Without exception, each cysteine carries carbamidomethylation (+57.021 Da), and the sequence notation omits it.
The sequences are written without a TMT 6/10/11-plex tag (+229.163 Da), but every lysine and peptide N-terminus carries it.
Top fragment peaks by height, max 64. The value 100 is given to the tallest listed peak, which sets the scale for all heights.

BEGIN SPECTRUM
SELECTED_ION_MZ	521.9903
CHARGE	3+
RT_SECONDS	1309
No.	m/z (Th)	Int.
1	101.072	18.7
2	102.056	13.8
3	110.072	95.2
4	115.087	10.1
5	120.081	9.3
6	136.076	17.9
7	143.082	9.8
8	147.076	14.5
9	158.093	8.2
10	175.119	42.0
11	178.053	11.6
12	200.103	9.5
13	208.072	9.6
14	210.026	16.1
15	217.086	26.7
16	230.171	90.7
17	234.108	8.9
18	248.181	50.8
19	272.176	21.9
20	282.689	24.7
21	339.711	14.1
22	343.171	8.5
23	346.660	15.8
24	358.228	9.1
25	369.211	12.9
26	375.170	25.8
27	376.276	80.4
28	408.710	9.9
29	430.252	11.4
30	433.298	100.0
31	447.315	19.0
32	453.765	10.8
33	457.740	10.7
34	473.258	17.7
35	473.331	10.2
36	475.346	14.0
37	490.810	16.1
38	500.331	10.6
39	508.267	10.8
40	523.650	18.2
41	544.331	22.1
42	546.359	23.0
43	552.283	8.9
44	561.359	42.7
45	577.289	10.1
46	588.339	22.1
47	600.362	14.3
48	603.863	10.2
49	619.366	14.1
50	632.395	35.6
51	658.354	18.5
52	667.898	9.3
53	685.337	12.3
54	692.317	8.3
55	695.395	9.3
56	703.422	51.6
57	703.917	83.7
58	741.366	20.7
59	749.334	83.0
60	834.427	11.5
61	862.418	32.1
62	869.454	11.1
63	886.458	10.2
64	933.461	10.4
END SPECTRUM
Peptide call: QDKVCVK
Match confidence: strong, 90%
Formula: C60[13C]12H125N14[15N]3O18S | Bond coverage: 4 of 6 | Measured neutral mass: 1562.949 Da
Fragment matches: 101.07: Q immonium, 230.17: tag ion, 358.23: b(1), 376.28: y(1), 473.26: b(2), 475.35: y(2), 546.36: y(5)^2+, 603.86: y(6)^2+

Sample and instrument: Sample: Rattus norvegicus. Recorded for this sample: material: adenohypophysis; multiplexed conditions: negative control and GnRH (gonadorelin) treated. enzyme=trypsin. Mass spectrometer Q Exactive HF, fragmentation HCD.